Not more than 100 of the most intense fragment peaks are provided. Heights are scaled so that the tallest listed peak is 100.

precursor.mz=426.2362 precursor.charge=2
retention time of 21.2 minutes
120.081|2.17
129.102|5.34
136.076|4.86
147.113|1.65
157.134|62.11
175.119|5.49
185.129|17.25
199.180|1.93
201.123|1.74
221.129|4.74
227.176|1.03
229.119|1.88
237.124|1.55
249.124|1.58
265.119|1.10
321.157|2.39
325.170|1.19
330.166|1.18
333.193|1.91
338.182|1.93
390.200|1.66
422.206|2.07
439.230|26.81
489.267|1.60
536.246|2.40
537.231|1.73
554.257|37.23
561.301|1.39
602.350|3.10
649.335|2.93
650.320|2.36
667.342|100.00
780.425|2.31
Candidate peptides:
* AILDTYR | 0.99
Modified residues: none
Molecular formula: C38H62N10O12
Mass error: +3.5 ppm
Matched intensity: 92%
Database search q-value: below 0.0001
Protein: Glutamine--fructose-6-phosphate aminotransferase [isomerizing] (glmS, F0RES2)
Protein positions: 268-274
Taxon: Cellulophaga lytica
Measured neutral mass: 850.458 Da
Stretches of unproven order: none
Fragment annotation:
| m/z | ion |
|---|---|
| 667.342 | y(5) |
| 157.134 | a(2) |
| 554.257 | y(4) |
| 439.230 | y(3) |
| 185.129 | b(2) |
| 175.119 | y(1) |
| 136.076 | Y immonium |
| 649.335 | y(5)-H2O |
| 536.246 | y(4)-H2O |
| 321.157 | y(2)-NH3 |
| 650.320 | y(5)-NH3 |
| 780.425 | y(6) |
| 422.206 | y(3)-NH3 |
| 338.182 | y(2) |
| 199.180 | internal IL-CO |
| 229.119 | internal LD |
| 201.123 | internal LD-CO |
| 537.231 | y(4)-NH3 |
| 237.124 | internal TY-CO |
| 325.170 | y(5)-H2O 2+ |
| 330.166 | internal LDT |
| 265.119 | internal TY |
| 227.176 | internal IL |

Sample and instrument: The study's record names Cellulophaga lytica and Pseudosulfitobacter pseudonitzschiae. Conditions of this sample: material: cells from agar colonies; medium: RMAR agar (1.2% agar). Proteolysis was carried out with trypsin. Mass spectrometer Orbitrap Exploris 480, fragmentation HCD.